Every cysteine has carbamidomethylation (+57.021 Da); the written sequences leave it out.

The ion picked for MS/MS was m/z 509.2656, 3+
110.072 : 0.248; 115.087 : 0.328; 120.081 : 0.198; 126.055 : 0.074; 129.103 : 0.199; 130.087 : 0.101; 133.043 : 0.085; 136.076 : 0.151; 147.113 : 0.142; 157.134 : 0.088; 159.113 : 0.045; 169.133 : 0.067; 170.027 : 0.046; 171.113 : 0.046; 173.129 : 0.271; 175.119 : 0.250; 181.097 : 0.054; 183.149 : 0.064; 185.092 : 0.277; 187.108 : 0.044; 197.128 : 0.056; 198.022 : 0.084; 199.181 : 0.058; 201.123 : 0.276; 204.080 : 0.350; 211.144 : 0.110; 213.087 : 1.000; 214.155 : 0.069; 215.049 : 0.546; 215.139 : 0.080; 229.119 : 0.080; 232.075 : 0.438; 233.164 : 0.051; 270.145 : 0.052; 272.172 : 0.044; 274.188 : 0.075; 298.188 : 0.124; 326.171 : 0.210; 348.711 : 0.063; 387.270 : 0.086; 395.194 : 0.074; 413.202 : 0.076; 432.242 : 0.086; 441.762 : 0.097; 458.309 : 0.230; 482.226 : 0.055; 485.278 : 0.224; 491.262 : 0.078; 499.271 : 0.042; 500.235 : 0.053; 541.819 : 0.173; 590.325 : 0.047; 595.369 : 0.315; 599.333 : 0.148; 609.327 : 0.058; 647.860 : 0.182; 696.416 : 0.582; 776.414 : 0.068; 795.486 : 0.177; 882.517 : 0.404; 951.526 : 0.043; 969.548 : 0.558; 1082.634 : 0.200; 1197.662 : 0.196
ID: ACPDLSSVTHAIVR
Estimated confidence: firm
Modified residues: only the fixed ones
Molecular formula: C64H108N20O21S
Monoisotopic mass: 1524.7719 Da
Protein match: HIRA-interacting protein 3 (Hirip3, Q8BLH7)
Protein's organism: Mus musculus
Measured neutral mass: 1524.775 Da
Fragment ions:
immonium H: 110.072
immonium C(cam): 133.043
SV-CO internal: 159.113
LS-CO internal: 173.129
y1: 175.119
PD-CO internal: 185.092
SV internal: 187.108
LS internal: 201.123
a2: 204.080
PD internal: 213.087
DL internal: 229.119
b2: 232.075
y2: 274.188
y5++: 298.188
PDL internal: 326.171
y6++: 348.711
y3: 387.270
PDLS internal: 413.202
y12+++: 432.242
y8++: 441.762
y4: 458.309
y9++: 485.278
PDLSS internal: 500.235
y10++: 541.819
y11-H2O++: 590.325
y5: 595.369
y11++: 599.333
y12++: 647.860
y6: 696.416
y7: 795.486
y8: 882.517
y9: 969.548
y10: 1082.634
y11: 1197.662

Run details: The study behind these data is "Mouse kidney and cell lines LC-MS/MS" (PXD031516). Sample species: Mus musculus. The sample: genotype: wild type. Enzyme: trypsin. These are HCD spectra.